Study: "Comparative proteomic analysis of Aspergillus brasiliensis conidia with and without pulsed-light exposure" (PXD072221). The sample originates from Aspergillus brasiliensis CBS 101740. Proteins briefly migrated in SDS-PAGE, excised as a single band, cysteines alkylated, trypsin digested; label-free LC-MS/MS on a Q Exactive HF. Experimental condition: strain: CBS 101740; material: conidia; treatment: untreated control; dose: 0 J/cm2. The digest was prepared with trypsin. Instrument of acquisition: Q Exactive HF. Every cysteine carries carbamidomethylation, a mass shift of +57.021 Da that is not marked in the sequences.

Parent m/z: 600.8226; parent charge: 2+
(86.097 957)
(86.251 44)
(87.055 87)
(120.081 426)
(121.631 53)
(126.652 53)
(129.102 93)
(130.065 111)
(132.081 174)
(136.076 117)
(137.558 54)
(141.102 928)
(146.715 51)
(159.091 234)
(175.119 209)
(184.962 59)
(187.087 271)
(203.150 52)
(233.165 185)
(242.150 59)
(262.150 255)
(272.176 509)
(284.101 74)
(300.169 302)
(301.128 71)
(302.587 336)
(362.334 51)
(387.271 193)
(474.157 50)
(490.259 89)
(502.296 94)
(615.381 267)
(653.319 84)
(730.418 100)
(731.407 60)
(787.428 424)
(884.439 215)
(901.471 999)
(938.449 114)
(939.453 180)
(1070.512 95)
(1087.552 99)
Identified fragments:
  175.119 y_1+ +R
  387.271 y_3+ +VI
  502.296 y_4+ +D
  615.381 y_5+ +I
  787.428 y_7+ +GD
  901.471 y_8+ +N
  1087.552 y_9+ +W
  300.169 b_2+ +LW
  884.439 y_8-NH3+
  272.176 a_2+
  301.128 internal-WN
  86.097 imm(L/I)
  87.055 imm(N)
  159.091 imm(W)
Likeliest peptide: LWNGDIDVIR
Reliability: 99%
PTMs: none
Precursor error: +0.6 ppm
Share of listed intensity explained: 52%
Cleavages seen: 7 of 9
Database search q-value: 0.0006
From protein: N-acetylglucosaminylphosphatidylinositol deacetylase (ASPBRDRAFT_49399, A0A1L9U2N8)
Organism: Aspergillus brasiliensis
Observed mass: 1199.631 Da
Residues the ladder does not order: G4-D5, V8-I9